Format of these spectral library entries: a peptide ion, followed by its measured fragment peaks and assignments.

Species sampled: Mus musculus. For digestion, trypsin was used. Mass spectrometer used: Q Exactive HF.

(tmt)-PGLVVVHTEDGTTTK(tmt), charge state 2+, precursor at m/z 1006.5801
110.072 14 imm. H
155.082 3
156.124 3
158.137 3
159.134 2
173.150 6
175.119 9
176.160 7
186.153 6
188.160 8
229.168 2
230.171 100 tag ion
237.135 3 int VH
239.114 4 int HT
286.140 2
315.260 4
336.203 2 int VVH
343.254 3
356.250 3 a2
367.233 2
376.276 30 y1
384.245 25 b2
414.290 3
447.314 2
465.174 2
466.304 2 b7^2
469.335 30 a3
477.324 16 y2
483.184 3 int HTED
497.329 70 b3
568.404 15 a4
578.372 12 y3
595.407 3
596.398 79 b4
667.472 9 a5
679.419 5 y4
692.414 3
695.467 66 b5
715.420 2
718.435 3 y5-H2O
736.442 44 y5
751.373 4
766.540 6 a6
794.536 36 b6
851.470 11 y6
903.599 4 a7
931.595 9 b7
962.500 2 y7-H2O
963.480 2 y7-NH3
980.511 10 y7
997.574 3 precursor-H2O^2
1032.645 3 b8
1037.534 2
1063.551 3 y8-H2O
1081.560 18 y8
1200.606 4 y9-H2O
1218.619 18 y9
1276.714 7 b10
1317.688 10 y10
1416.756 7 y11
1515.828 2 y12
1839.006 2
1855.023 4
1858.038 5
Confidence in the match: 0.99

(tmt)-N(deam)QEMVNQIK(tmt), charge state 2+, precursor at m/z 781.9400
100.104 2
101.072 3 imm. Q
110.072 12
171.077 4
173.150 9
175.119 6
175.156 3
176.160 9
186.153 7
188.160 10
229.167 4
230.171 100 tag ion
243.109 4 int NQ
247.197 4
248.181 24
258.109 3 int QE
273.213 26
315.260 3
329.239 3
331.219 3
344.194 4
345.198 93 b1
358.230 4
359.213 6
376.277 43 y1
388.239 3
389.149 2 int QEM
416.236 4
444.303 2
445.261 3 a2
472.297 3
473.257 10 b2
489.361 16 y2
504.771 3
505.302 2
506.301 4
574.303 7 a3
600.395 4 y3-NH3
602.301 18 b3
617.420 7 y3
659.391 5
705.346 6 a4
714.438 4 y4-NH3
731.464 15 y4
733.342 19 b4
742.433 2
752.894 3
773.424 2 precursor-NH3^2
804.412 5 a5
816.921 2
830.534 5 y5
832.410 9 b5
871.479 4
946.452 10 b6
961.575 3 y6
963.479 4
1046.520 5 a7
1074.512 7 b7
1090.617 3 y7
1187.594 3 b8
1201.648 5 y8-NH3
1218.675 9 y8
1405.740 5
1407.748 4
Confidence in the match: 0.99

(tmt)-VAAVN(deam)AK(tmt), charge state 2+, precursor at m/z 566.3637
102.055 1
110.072 3
120.081 19
143.119 1
173.150 5
175.157 3
176.160 6
186.153 6
188.160 8
213.638 4
214.071 3
214.085 2
218.151 1
221.161 1
229.168 4
230.171 100 tag ion
242.151 1 int AAV
273.213 3
301.208 4
301.244 24 a1
313.245 1
317.203 4
329.239 23 b1
372.282 4 a2
376.277 18 y1
387.257 3
400.277 23 b2
415.252 10
415.284 1
426.267 3
443.318 4 a3
446.311 1
447.314 37 y2
454.262 7
470.312 1
471.314 26 b3
477.325 4
490.320 3
500.342 3
528.336 4
542.388 3 a4
562.341 11 y3
570.383 8 b4
590.409 1
602.372 6
603.375 9
661.409 5 y4
685.410 21 b5
702.397 1
715.458 1
732.448 6 y5
756.449 2 b6
774.460 1
792.467 3
803.486 11 y6
830.499 1
902.555 3
972.581 1
973.584 6
974.591 12
976.599 7
Confidence in the match: 0.99